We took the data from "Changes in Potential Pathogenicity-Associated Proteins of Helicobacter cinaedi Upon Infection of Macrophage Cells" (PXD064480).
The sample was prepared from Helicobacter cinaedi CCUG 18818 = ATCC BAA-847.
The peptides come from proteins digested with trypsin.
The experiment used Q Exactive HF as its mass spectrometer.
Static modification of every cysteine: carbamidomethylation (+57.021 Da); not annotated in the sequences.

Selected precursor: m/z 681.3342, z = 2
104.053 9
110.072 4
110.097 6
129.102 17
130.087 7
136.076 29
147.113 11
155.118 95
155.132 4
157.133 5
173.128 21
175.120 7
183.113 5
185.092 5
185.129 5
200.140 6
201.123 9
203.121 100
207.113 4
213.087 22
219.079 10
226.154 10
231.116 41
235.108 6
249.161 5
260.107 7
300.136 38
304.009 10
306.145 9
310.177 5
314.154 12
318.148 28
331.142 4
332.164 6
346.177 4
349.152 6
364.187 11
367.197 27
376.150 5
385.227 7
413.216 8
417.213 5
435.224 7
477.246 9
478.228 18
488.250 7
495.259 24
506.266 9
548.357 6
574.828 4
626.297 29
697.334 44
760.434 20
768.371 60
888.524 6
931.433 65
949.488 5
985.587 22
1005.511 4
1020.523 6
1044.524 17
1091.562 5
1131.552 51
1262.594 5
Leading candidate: VMSLYAAMQGYK
Confidence: very strong, 99%
Next best: none
PTMs: none; Mass error: +1.4 ppm; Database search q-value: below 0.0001; Observed mass: 1360.654 Da; Residues the ladder does not order: none
Marked peaks: Imm-M at 104.053 | y1-18 at 129.102 | y1-17 at 130.087 | Imm-Y at 136.076 | y1 at 147.113 | SL-28 internal at 173.128 | SL-18 internal at 183.113 | SL internal at 201.123 | a2 at 203.121 | YA-28 internal at 207.113 | MS internal at 219.079 | b2 at 231.116 | YA internal at 235.108 | MQ internal at 260.107 | b3-18 at 300.136 | YAA internal at 306.145 | y2 at 310.177 | MSL-18 internal at 314.154 | b3 at 318.148 | AMQ internal at 331.142 | MSL internal at 332.164 | SLY-18 internal at 346.177 | QGY internal at 349.152 | SLY internal at 364.187 | y3 at 367.197 | SLYA internal at 435.224 | y4-18 at 477.246 | y4-17 at 478.228 | y4 at 495.259 | y5 at 626.297 | y6 at 697.334 | y7 at 768.371 | y8 at 931.433 | y9 at 1044.524 | y10 at 1131.552 | y11 at 1262.594